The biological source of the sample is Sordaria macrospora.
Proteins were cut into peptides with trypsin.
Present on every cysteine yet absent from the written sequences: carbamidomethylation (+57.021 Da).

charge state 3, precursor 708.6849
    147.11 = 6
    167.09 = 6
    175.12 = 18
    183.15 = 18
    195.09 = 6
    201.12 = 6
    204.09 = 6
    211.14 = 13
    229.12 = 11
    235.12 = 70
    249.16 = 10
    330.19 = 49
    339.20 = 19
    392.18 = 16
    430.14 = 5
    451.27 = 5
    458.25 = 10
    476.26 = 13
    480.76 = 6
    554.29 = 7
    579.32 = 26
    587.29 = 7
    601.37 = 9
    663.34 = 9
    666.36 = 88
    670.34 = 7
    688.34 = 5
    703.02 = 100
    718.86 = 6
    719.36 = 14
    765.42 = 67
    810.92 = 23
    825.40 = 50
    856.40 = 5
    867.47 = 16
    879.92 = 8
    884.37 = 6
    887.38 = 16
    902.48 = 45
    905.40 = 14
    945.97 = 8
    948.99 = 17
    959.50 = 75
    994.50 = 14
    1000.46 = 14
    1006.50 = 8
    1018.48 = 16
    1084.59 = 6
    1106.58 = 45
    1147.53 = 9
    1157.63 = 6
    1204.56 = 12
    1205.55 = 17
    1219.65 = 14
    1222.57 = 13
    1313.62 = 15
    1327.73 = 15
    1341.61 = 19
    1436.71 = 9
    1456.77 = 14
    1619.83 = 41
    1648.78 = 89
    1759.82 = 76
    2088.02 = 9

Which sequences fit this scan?
HPLQPDGCLFGHVSQYLR [99%]

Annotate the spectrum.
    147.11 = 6 [n/a]
    167.09 = 6 [GH-CO internal]
    175.12 = 18 [y1]
    183.15 = 18 [PL-CO internal]
    195.09 = 6 [GH internal]
    201.12 = 6 [n/a]
    204.09 = 6 [n/a]
    211.14 = 13 [PL internal]
    229.12 = 11 [n/a]
    235.12 = 70 [b2]
    249.16 = 10 [n/a]
    330.19 = 49 [b3-H2O]
    339.20 = 19 [PLQ internal]
    392.18 = 16 [n/a]
    430.14 = 5 [PDGC internal]
    451.27 = 5 [y3]
    458.25 = 10 [b4-H2O]
    476.26 = 13 [b4]
    480.76 = 6 [n/a]
    554.29 = 7 [n/a]
    579.32 = 26 [y4]
    587.29 = 7 [n/a]
    601.37 = 9 [n/a]
    663.34 = 9 [n/a]
    666.36 = 88 [y5]
    670.34 = 7 [b6-H2O]
    688.34 = 5 [b6]
    703.02 = 100 [p-NH3³⁺]
    718.86 = 6 [y12²⁺]
    719.36 = 14 [n/a]
    765.42 = 67 [y6]
    810.92 = 23 [n/a]
    825.40 = 50 [n/a]
    856.40 = 5 [n/a]
    867.47 = 16 [n/a]
    879.92 = 8 [y15-H2O²⁺]
    884.37 = 6 [n/a]
    887.38 = 16 [b8-H2O]
    902.48 = 45 [y7]
    905.40 = 14 [b8]
    945.97 = 8 [n/a]
    948.99 = 17 [n/a]
    959.50 = 75 [y8]
    994.50 = 14 [n/a]
    1000.46 = 14 [b9-H2O]
    1006.50 = 8 [n/a]
    1018.48 = 16 [b9]
    1084.59 = 6 [n/a]
    1106.58 = 45 [y9]
    1147.53 = 9 [b10-H2O]
    1157.63 = 6 [n/a]
    1204.56 = 12 [b11-H2O]
    1205.55 = 17 [b11-H2O 13C]
    1219.65 = 14 [y10]
    1222.57 = 13 [b11]
    1313.62 = 15 [n/a]
    1327.73 = 15 [n/a]
    1341.61 = 19 [b12-H2O]
    1436.71 = 9 [y12]
    1456.77 = 14 [n/a]
    1619.83 = 41 [n/a]
    1648.78 = 89 [y14]
    1759.82 = 76 [y15-NH3]
    2088.02 = 9 [n/a]
Likely also present: LDYLYESRPTAVDLGNAVK (3+, m/z 708.70): 229.12 b2, 392.18 b3, 601.37 y6, 1084.59 y11, 1327.73 y13, 1456.77 y14, 1619.83 y15